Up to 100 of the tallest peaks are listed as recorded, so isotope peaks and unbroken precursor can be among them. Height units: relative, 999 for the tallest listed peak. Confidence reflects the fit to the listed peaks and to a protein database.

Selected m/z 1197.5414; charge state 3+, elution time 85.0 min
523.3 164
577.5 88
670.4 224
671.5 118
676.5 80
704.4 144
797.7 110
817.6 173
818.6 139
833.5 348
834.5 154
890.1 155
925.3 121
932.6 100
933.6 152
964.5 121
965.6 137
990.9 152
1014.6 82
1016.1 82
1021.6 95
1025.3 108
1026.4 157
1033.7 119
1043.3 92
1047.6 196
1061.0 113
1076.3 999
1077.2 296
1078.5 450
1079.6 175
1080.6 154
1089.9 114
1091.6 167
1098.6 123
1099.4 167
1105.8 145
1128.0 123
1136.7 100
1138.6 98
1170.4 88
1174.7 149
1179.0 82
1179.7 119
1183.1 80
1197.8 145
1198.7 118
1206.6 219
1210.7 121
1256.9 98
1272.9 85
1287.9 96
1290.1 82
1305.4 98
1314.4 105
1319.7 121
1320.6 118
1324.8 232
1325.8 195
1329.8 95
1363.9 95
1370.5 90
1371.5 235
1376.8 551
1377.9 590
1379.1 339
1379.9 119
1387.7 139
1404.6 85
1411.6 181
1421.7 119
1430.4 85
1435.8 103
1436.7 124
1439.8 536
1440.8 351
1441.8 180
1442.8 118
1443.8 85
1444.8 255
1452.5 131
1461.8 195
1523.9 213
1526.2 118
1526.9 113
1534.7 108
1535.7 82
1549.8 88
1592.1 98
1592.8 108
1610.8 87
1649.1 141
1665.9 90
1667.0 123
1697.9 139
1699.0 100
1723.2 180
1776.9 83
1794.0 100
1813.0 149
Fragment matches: y4 at 523.3, y5 at 670.4, y5 13C at 671.5, a5 at 676.5, b5 at 704.4, b6 at 817.6, y6 at 833.5, y6 13C at 834.5, b14(2+) at 890.1, b7 at 932.6, y7 at 964.5, b8 at 1047.6, y18(2+) at 1076.3, y8 at 1078.5, y8 13C at 1079.6, b19(2+) at 1136.7, y9 at 1206.6, b9 at 1210.7, y21(2+) at 1272.9, b22(2+) at 1314.4, y10 at 1319.7, y10 13C at 1320.6, y11 at 1376.8, y11 13C at 1377.9, y23(2+) at 1387.7, b11-H2O at 1421.7, b11 at 1439.8, b11 13C at 1440.8, y12 at 1523.9, b25(2+) at 1534.7, y13 at 1610.8, b13 at 1665.9, y14 at 1697.9, y14 13C at 1699.0, y15 at 1813.0
Top candidate: RDFWVLDDYNDPELN[Deamidated]SSFGIQNMYFDNFK
Posterior probability: 60%
Close rivals: RDFWVLDDYN[Deamidated]DPELNSSFGIQNMYFDNFK - 15%; RDFWVLDDYNDPELNSSFGIQNMYFDNFK isolated at M+1 - 10%
Measured neutral mass: 3589.602 Da

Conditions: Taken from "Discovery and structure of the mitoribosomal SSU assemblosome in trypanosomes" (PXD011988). Sample: Trypanosoma brucei brucei TREU927. Sample details: strain: TREU927; material: affinity-purified mitoribosomal small subunit assembly intermediate. The proteins were cleaved with trypsin. Acquisition was done on LTQ Orbitrap Elite. The fragment scans are low resolution (about ±0.5 m/z).